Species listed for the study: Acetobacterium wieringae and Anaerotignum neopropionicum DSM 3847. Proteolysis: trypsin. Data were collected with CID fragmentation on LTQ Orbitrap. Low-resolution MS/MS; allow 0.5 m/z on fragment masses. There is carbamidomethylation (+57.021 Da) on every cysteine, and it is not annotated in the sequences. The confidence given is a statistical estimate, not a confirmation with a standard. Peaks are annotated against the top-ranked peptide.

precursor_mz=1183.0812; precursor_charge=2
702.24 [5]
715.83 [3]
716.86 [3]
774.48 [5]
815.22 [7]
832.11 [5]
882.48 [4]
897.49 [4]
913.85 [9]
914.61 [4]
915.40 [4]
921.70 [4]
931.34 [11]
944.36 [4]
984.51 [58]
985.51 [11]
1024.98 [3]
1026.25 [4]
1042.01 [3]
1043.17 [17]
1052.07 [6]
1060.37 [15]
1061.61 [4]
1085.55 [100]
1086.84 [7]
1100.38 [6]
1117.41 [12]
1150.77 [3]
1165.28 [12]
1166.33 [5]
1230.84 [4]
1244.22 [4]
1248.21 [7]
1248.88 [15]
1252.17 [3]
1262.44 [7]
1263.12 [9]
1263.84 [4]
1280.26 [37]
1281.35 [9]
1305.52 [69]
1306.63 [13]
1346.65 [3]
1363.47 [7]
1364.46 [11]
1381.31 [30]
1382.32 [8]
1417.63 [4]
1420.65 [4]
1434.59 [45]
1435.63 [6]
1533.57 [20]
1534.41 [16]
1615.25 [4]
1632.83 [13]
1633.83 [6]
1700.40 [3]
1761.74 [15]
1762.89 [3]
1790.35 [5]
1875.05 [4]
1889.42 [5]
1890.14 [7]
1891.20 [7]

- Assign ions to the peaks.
  774.48 -> y7, 984.51 -> y9 +PL, 1085.55 -> y10 +T, 1305.52 -> y12 +GY, 1434.59 -> y13 +E, 1533.57 -> y14 +V, 1632.83 -> y15 +V, 1761.74 -> y16 +E, 1875.05 -> y17 +L, 832.11 -> b7, 931.34 -> b8 +V, 1060.37 -> b9 +E, 1117.41 -> b10 +G, 1280.26 -> b11 +Y, 1381.31 -> b12 +T, 1417.63 -> y13-17, 815.22 -> b7-17, 1043.17 -> b9-17, 1100.38 -> b10-17, 1262.44 -> b11-18, 1363.47 -> b12-18, 1364.46 -> b12-17, 985.51 -> y9 isotope, 1281.35 -> b11 isotope, 1306.63 -> y12 isotope, 1382.32 -> b12 isotope, 1435.63 -> y13 isotope, 1534.41 -> y14 isotope, 1633.83 -> y15 isotope, 1762.89 -> y16 isotope

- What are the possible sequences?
  NDNFLEVVEGYTPLQAVEEAK
How sure: almost certain

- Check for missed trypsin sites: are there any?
  Zero missed sites.

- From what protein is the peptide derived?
  Molybdopterin-dependent oxidoreductase (FXB42_01835, A0A5D0WW32, Acetobacterium wieringae), residues 546 to 566; it is shared, with other genes numbering 1.

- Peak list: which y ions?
  y7, y9, y10, y12, y13, y14, y15, y16 and y17.

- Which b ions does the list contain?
  b7, b8, b9, b10, b11 and b12.